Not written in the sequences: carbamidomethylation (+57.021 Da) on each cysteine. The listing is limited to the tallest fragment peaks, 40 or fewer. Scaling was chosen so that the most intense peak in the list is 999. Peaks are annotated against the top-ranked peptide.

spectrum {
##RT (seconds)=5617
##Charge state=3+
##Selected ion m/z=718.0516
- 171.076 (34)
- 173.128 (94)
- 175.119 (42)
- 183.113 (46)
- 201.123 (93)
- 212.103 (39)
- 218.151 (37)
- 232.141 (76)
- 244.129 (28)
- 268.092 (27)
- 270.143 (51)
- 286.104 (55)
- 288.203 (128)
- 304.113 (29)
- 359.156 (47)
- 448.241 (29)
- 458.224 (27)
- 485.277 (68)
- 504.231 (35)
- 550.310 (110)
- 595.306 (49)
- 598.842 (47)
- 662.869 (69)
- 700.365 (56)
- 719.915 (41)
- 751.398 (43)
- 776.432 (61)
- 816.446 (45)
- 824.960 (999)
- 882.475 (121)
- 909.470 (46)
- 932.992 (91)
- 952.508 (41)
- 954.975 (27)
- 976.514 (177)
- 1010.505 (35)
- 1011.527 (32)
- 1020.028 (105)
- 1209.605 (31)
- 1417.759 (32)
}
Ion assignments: 175.119 -> y1 +R | 232.141 -> y2 +G | 485.277 -> y8^2 | 598.842 -> y10^2 +NI | 662.869 -> y11^2 +Q | 776.432 -> y13^2 +NL | 824.960 -> y14^2 +P | 882.475 -> y15^2 +D | 932.992 -> y16^2 +T | 976.514 -> y17^2 +S | 1020.028 -> y18^2 +S | 201.123 -> b2 +LS | 504.231 -> b5 +STD | 816.446 -> y14-NH3^2 | 1011.527 -> y18-NH3^2 | 183.113 -> b2-H2O | 270.143 -> b3-H2O | 173.128 -> a2 | 212.103 -> int. PN | 286.104 -> int. STD-H2O | 304.113 -> int. STD
Candidate sequences:
#1 LSSTDPNLQNIPIRLEEGR | 99%
Calculated mass: 2151.1284 Da
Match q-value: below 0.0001
Protein: DNA polymerase I (polA, A0ABN3ZCW4)
Residues: 620-638
Measured neutral mass: 2151.133 Da
Order taken from the database: N7-L8, N10-I11, P12-E17
Apparently also in the isolation window: SGVDVIYHAAGATGTGVFTEAK [z=3] - 218.151 -> y2 | 244.129 -> b3 | 359.156 -> b4 | 448.241 -> y4 | 458.224 -> b5 | 595.306 -> y5 | 751.398 -> y7 | 909.470 -> y9 | 1209.605 -> y13

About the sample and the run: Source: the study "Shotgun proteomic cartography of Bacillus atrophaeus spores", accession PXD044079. The sample under study is from Bacillus atrophaeus ATCC 9372. The proteins had been digested by trypsin. Instrument | Q Exactive HF.